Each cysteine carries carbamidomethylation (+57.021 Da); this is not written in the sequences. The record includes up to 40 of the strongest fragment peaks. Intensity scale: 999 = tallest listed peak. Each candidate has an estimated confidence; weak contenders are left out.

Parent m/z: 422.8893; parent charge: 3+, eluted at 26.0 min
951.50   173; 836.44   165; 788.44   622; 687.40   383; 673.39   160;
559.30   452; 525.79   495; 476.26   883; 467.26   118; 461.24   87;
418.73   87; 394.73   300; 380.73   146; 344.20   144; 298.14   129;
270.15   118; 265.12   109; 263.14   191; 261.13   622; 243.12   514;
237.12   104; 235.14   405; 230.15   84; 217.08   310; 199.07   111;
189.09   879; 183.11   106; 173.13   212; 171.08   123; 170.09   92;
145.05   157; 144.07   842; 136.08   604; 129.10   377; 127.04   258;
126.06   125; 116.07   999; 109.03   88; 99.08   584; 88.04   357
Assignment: DTVYTKGRVMP, 0.99
Modifications: none; Formula: C55H91N15O17S; Calculated monoisotopic mass: 1265.6438 Da; Mass error: +1.8 ppm; Explained intensity: 62%; Cleavages seen: 7 of 10; Observed mass: 1265.646 Da; Residues the ladder does not order: D1-T2, G7-R8, V9-M10
Identified fragments:
a1: 88.04
y1: 116.07
Imm-Y: 136.08
a2: 189.09
b2-H2O: 199.07
b2: 217.08
internal-TK: 230.15
internal-VY-CO: 235.14
internal-YT-CO: 237.12
internal-VY: 263.14
internal-YT: 265.12
b3-H2O: 298.14
y6++: 344.20
y7++: 394.73
b8++: 461.24
y8-H2O++: 467.26
y8++: 476.26
y9++: 525.79
y5: 559.30
y6: 687.40
y7: 788.44
y8: 951.50

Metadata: Derived from Homo sapiens. Recorded for this sample: material: breast milk. How were the ions fragmented? By HCD.